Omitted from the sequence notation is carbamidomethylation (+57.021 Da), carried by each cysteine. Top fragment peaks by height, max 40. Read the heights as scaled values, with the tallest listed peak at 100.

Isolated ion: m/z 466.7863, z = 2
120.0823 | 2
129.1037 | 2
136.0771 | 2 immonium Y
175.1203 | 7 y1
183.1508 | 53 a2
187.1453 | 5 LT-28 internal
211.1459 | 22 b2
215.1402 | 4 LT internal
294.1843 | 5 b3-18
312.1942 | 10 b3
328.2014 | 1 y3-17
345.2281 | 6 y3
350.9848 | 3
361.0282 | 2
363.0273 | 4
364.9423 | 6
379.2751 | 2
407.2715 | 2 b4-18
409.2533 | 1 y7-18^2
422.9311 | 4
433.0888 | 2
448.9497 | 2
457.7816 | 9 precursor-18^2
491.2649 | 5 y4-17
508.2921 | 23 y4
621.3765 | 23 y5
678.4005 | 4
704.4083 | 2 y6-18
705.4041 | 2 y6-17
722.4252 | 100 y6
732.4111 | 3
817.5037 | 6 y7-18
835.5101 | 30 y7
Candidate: PLTIYGIR (99%)
Chemical formula: C44H73N11O11
Precursor mass error: +9.6 ppm
Intensity explained: 90%

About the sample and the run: Species sampled: Homo sapiens. Tandem mass spectra were obtained by HCD.